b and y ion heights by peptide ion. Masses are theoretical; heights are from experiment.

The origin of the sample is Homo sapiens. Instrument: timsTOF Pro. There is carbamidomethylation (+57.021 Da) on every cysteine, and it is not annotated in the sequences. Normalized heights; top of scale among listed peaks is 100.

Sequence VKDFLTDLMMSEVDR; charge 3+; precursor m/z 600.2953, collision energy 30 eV
195.111 (6) [y3++]; 389.214 (54) [y3]; 490.266 (44) [b4]; 518.257 (39) [y4]; 603.350 (57) [b5]; 605.289 (71) [y5]; 736.329 (100) [y6]; 819.425 (56) [b7];
867.370 (23) [y7]; 932.509 (94) [b8]; 1196.529 (92) [y10]

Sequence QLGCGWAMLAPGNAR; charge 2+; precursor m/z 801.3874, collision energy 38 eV
459.202 (46) [b4]; 514.273 (100) [y5]; 585.310 (62) [y6]; 698.394 (48) [y7]; 773.340 (44) [b7]; 829.435 (34) [y8]; 900.472 (27) [y9]; 1088.502 (64) [b10];
1143.573 (34) [y11]; 1303.603 (55) [y12]; 1360.625 (21) [y13]

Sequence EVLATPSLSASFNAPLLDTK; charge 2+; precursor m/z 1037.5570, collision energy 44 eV
229.118 (77) [b2]; 248.160 (46) [y2]; 342.202 (6) [b3]; 413.239 (74) [b4]; 476.271 (77) [y4]; 514.287 (70) [b5]; 686.408 (100) [y6]; 698.372 (47) [b7];
757.445 (51) [y7]; 811.456 (17) [b8]; 871.488 (40) [y8]; 898.488 (28) [b9]; 1018.557 (53) [y9]; 1056.557 (39) [b11]; 1105.589 (25) [y10]; 1203.626 (40) [b12];
1263.658 (6) [y12]; 1388.706 (30) [b14]; 1560.827 (12) [y15]

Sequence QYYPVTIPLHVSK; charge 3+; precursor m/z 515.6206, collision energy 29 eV
292.129 (80) [b2]; 455.193 (74) [b3]; 470.272 (68) [y4]; 545.835 (82) [y10++]; 552.245 (100) [b4]; 583.356 (72) [y5]; 651.314 (52) [b5]; 656.358 (57) [b11++];
680.409 (85) [y6]; 894.541 (59) [y8]; 962.498 (42) [b8]

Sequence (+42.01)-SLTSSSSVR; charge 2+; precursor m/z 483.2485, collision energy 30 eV
344.182 (25) [b3]; 361.219 (26) [y3]; 448.251 (19) [y4]; 518.246 (24) [b5]; 535.283 (60) [y5]; 605.278 (26) [b6]; 622.315 (100) [y6]; 723.363 (70) [y7];
836.447 (15) [y8]

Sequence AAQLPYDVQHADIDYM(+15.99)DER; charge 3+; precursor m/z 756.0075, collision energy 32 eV
271.140 (87) [b3]; 304.162 (32) [y2]; 384.224 (24) [b4]; 481.277 (25) [b5]; 711.854 (68) [b13++]; 729.287 (32) [y5]; 811.841 (30) [y13++]; 844.314 (100) [y6];
893.373 (51) [y14++]; 941.899 (53) [y15++]; 957.398 (5) [y7]; 998.441 (21) [y16++]; 1062.471 (42) [y17++]; 1072.425 (32) [y8]; 1280.521 (19) [y10]

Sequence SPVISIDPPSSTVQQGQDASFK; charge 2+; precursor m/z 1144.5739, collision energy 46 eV
381.213 (4) [y3]; 397.245 (40) [b4]; 484.277 (36) [b5]; 567.277 (27) [y5]; 597.361 (30) [b6]; 695.336 (44) [y6]; 712.388 (100) [b7]; 752.357 (63) [y7];
809.440 (25) [b8]; 880.416 (35) [y8]; 1008.474 (22) [y9]; 1107.543 (21) [y10]; 1280.673 (24) [b13]; 1295.623 (24) [y12]; 1479.707 (36) [y14]; 1536.790 (24) [b15];
1576.760 (16) [y15]; 1691.787 (27) [y16]

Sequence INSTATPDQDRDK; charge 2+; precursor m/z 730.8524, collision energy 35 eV
315.166 (60) [b3]; 487.251 (71) [b5]; 533.268 (100) [y4]; 588.299 (80) [b6]; 661.326 (44) [y5]; 776.353 (50) [y6]; 800.378 (62) [b8]; 873.406 (83) [y7];
974.454 (72) [y8]; 1045.491 (62) [y9]; 1146.539 (66) [y10]; 1233.571 (46) [y11]

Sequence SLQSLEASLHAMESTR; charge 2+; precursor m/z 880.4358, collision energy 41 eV
201.123 (20) [b2]; 276.167 (47) [y2]; 329.182 (6) [b3]; 363.199 (23) [y3]; 416.214 (15) [b4]; 492.241 (22) [y4]; 529.298 (32) [b5]; 623.282 (41) [y5];
658.341 (24) [b6]; 694.319 (47) [y6]; 729.378 (37) [b7]; 816.410 (28) [b8]; 831.378 (34) [y7]; 929.494 (37) [b9]; 944.462 (27) [y8]; 1031.494 (100) [y9];
1066.553 (22) [b10]; 1102.531 (59) [y10]; 1137.590 (23) [b11]; 1231.574 (16) [y11]; 1268.630 (30) [b12]; 1344.658 (7) [y12]; 1431.690 (16) [y13]; 1559.748 (24) [y14];
1585.753 (8) [b15]

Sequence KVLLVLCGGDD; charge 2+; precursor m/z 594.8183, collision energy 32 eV
249.072 (33) [y2]; 341.255 (43) [b3]; 363.115 (44) [y4]; 454.339 (97) [b4]; 523.145 (84) [y5]; 553.407 (100) [b5]; 636.229 (87) [y6]; 666.491 (32) [b6];
735.298 (42) [y7]; 826.522 (24) [b7]; 848.382 (17) [y8]; 883.543 (41) [b8]; 940.565 (32) [b9]; 1055.592 (21) [b10]

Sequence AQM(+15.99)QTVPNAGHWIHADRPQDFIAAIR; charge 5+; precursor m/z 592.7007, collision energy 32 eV
347.138 (51) [b3]; 475.197 (40) [b4]; 593.838 (55) [y10++]; 686.870 (45) [y12++]; 690.430 (28) [y6]; 755.400 (100) [y13++]; 811.942 (64) [y14++]; 829.896 (23) [b15++];
904.981 (62) [y15++]; 933.515 (26) [y8]